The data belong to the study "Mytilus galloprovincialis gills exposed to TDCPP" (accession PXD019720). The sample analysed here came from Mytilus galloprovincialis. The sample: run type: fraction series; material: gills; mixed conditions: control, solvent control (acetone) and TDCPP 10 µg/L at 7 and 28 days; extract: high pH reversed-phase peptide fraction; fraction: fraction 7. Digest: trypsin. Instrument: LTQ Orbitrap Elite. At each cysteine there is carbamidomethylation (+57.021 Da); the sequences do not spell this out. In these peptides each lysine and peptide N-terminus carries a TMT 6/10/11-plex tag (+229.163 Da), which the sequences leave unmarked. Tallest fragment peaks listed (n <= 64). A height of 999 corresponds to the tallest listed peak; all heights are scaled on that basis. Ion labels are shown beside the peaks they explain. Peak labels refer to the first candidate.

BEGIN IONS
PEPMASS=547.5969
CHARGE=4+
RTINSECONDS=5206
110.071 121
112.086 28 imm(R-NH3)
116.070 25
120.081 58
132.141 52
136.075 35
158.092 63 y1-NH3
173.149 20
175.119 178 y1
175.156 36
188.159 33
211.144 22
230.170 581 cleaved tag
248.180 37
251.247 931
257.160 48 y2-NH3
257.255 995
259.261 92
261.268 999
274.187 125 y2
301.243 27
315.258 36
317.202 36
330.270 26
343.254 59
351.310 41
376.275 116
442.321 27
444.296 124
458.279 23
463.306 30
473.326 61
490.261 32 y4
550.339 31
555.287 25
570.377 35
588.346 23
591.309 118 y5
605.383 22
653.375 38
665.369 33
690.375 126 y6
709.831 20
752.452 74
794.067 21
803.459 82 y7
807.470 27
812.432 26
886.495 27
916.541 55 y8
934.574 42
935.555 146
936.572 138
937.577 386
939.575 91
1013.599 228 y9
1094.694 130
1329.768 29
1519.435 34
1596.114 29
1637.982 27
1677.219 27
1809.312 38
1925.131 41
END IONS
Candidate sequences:
#1 KTEKPLLVTSEVR: fairly confident
Mods: only the fixed ones
Formula: C90[13C]12H178N21[15N]3O27
Monoisotopic mass: 2186.3607 Da
Mass error: -1.0 ppm
Explained intensity: 23%
From protein: Large subunit ribosomal protein L24 (MGAL_10B044372, A0A8B6G5A6)
Species: Mytilus galloprovincialis
Observed mass: 2186.358 Da
Order taken from the database: K1-K4, S10-E11